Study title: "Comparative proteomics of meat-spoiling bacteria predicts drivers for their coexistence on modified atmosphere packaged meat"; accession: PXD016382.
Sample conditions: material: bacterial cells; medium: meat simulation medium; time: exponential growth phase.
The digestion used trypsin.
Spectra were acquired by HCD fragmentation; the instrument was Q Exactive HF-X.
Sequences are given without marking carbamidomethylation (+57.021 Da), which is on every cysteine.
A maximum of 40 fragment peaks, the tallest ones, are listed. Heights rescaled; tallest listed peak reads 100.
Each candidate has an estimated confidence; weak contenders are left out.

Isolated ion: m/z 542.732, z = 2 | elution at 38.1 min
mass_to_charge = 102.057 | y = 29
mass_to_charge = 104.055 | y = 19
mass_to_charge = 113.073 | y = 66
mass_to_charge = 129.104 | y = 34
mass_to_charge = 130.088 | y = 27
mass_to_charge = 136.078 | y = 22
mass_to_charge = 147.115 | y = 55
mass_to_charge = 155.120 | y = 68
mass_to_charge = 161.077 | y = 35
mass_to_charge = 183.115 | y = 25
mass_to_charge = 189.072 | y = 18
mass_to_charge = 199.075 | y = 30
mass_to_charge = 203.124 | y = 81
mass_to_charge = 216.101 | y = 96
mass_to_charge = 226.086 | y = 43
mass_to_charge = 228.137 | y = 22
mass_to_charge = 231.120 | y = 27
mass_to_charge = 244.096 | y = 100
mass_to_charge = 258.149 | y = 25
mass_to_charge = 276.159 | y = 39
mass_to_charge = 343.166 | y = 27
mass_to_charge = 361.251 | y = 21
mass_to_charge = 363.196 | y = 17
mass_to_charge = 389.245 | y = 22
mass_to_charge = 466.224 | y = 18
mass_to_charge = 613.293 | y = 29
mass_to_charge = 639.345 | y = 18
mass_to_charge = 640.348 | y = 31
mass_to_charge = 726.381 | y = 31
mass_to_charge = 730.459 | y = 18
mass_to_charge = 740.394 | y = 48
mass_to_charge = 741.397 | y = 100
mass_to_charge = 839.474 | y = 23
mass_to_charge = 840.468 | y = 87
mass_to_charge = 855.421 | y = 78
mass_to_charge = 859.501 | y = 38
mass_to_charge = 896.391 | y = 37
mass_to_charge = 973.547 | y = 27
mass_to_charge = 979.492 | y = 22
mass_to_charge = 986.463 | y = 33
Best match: GMGNMQGMMK - fairly high
Modified residues: none
Molecular formula: C41H73N13O13S4
Calculated mass: 1083.4334 Da
Share of listed intensity explained: 13%
Measured neutral mass: 1083.449 Da
Residues the ladder does not order: G1-M2, G3-Q6, G7-M9
Peak identities:
mass_to_charge = 102.057 | y = 29 | ann = ?
mass_to_charge = 104.055 | y = 19 | ann = Imm-M
mass_to_charge = 113.073 | y = 66 | ann = ?
mass_to_charge = 129.104 | y = 34 | ann = ?
mass_to_charge = 130.088 | y = 27 | ann = y1-NH3+
mass_to_charge = 136.078 | y = 22 | ann = ?
mass_to_charge = 147.115 | y = 55 | ann = y1+
mass_to_charge = 155.120 | y = 68 | ann = ?
mass_to_charge = 161.077 | y = 35 | ann = a2+
mass_to_charge = 183.115 | y = 25 | ann = ?
mass_to_charge = 189.072 | y = 18 | ann = b2+
mass_to_charge = 199.075 | y = 30 | ann = ?
mass_to_charge = 203.124 | y = 81 | ann = ?
mass_to_charge = 216.101 | y = 96 | ann = ?
mass_to_charge = 226.086 | y = 43 | ann = ?
mass_to_charge = 228.137 | y = 22 | ann = ?
mass_to_charge = 231.120 | y = 27 | ann = ?
mass_to_charge = 244.096 | y = 100 | ann = ?
mass_to_charge = 258.149 | y = 25 | ann = ?
mass_to_charge = 276.159 | y = 39 | ann = ?
mass_to_charge = 343.166 | y = 27 | ann = ?
mass_to_charge = 361.251 | y = 21 | ann = ?
mass_to_charge = 363.196 | y = 17 | ann = ?
mass_to_charge = 389.245 | y = 22 | ann = ?
mass_to_charge = 466.224 | y = 18 | ann = y4+
mass_to_charge = 613.293 | y = 29 | ann = ?
mass_to_charge = 639.345 | y = 18 | ann = ?
mass_to_charge = 640.348 | y = 31 | ann = ?
mass_to_charge = 726.381 | y = 31 | ann = ?
mass_to_charge = 730.459 | y = 18 | ann = ?
mass_to_charge = 740.394 | y = 48 | ann = ?
mass_to_charge = 741.397 | y = 100 | ann = ?
mass_to_charge = 839.474 | y = 23 | ann = ?
mass_to_charge = 840.468 | y = 87 | ann = ?
mass_to_charge = 855.421 | y = 78 | ann = ?
mass_to_charge = 859.501 | y = 38 | ann = ?
mass_to_charge = 896.391 | y = 37 | ann = y8+
mass_to_charge = 973.547 | y = 27 | ann = ?
mass_to_charge = 979.492 | y = 22 | ann = ?
mass_to_charge = 986.463 | y = 33 | ann = ?